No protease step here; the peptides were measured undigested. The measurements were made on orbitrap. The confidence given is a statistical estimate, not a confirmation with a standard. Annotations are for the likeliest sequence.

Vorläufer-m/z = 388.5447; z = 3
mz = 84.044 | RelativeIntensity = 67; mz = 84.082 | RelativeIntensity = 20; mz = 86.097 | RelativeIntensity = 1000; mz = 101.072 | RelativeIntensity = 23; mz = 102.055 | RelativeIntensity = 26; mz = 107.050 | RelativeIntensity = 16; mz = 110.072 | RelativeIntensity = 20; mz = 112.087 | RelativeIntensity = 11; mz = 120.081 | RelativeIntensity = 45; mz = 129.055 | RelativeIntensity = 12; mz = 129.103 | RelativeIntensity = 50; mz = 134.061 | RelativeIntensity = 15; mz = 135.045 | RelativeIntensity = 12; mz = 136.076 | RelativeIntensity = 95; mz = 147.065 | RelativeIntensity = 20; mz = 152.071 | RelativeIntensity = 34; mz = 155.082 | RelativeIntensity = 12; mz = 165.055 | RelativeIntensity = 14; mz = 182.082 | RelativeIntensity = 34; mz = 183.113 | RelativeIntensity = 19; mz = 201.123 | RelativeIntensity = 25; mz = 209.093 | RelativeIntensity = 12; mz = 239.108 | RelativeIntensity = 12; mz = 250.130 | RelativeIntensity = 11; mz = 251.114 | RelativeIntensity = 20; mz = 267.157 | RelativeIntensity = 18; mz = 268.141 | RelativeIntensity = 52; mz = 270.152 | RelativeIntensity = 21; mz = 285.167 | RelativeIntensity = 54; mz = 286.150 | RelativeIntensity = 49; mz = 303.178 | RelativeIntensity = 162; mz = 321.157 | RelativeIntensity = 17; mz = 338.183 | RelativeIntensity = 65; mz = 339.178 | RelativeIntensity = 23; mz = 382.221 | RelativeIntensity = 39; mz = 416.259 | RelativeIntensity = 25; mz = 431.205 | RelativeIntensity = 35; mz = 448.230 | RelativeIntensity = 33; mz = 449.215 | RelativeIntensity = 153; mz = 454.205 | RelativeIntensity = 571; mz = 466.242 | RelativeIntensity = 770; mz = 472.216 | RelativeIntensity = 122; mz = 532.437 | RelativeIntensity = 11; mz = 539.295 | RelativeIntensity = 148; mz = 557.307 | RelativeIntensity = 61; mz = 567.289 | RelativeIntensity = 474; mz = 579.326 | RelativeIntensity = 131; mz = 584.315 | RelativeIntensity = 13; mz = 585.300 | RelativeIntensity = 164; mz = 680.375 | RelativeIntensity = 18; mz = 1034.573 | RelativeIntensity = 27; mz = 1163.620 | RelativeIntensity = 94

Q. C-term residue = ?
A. Tyrosine (Y).

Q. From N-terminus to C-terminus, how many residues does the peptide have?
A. 9 amino acid residues.

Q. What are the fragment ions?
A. y1 at 182.082 | y2 at 338.183 | y3 at 466.242 | y4 at 579.326 | y8 at 1034.573 | b4 at 472.216 | b5 at 585.300 | y2-NH3 at 321.157 | y3-H2O at 448.230 | y3-NH3 at 449.215 | b3-H2O at 339.178 | b4-H2O at 454.205 | b5-H2O at 567.289 | b6-H2O at 680.375 | a1 at 102.055 | a5 at 557.307 | precursor at 1163.620 | internal-QR at 285.167 | imm(E-H2O) at 84.044 | imm(L/I) at 86.097 | imm(Q) at 101.072 | imm(R-NH3) at 112.087 | imm(Y) at 136.076

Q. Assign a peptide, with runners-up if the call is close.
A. EARDLIQRY [95%]

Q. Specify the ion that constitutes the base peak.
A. The signal at m/z 86.097 corresponds to imm(L/I), namely the immonium ion of leucine or isoleucine.